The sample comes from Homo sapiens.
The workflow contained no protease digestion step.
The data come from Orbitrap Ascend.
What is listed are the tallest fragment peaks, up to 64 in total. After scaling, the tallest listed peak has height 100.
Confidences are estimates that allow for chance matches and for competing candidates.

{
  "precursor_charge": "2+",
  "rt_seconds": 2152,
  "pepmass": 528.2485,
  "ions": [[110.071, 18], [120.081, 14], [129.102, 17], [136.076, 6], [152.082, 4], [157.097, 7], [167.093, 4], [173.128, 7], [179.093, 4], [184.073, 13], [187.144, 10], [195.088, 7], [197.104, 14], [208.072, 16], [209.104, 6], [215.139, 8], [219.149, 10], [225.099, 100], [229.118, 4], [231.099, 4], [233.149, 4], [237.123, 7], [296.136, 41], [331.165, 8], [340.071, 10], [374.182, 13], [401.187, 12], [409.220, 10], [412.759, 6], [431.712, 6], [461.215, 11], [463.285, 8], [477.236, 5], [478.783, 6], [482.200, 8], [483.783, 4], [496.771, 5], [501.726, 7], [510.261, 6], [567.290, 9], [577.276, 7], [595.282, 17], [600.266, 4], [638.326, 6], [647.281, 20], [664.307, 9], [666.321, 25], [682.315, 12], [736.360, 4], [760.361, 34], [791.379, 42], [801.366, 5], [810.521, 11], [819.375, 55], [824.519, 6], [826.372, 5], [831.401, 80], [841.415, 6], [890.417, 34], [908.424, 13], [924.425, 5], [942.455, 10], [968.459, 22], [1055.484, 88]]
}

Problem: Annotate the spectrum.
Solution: 237.123 y2 +AF | 374.182 y3 +H | 461.215 y4 +S | 647.281 y6 +GE | 760.361 y7 +L | 831.401 y8 +A | 968.459 y9 +H | 225.099 b2 +SH | 296.136 b3 +A | 409.220 b4 +L | 595.282 b6 +GE | 682.315 b7 +S | 819.375 b8 +H | 890.417 b9 +A | 577.276 b6-H2O | 664.307 b7-H2O | 801.366 b8-H2O | 401.187 b8-H2O++ | 197.104 a2 | 567.290 a6 | 791.379 a8 | 1055.484 parent | 209.104 HA internal | 110.071 imm H | 120.081 imm F

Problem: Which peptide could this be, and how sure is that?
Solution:
* SHALGESHAF	99%

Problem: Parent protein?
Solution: Constitutive coactivator of PPAR-gamma-like protein 2 (FAM120C, Q9NX05), residues 472 to 481.

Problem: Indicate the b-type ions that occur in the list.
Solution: b2, b3, b4, b6, b7, b8 and b9.

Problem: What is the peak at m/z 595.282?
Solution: m/z 595.282 is b6: the first 6 residues (SHALGE), charge 1+.

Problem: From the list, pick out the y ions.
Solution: y2, y3, y4, y6, y7, y8 and y9.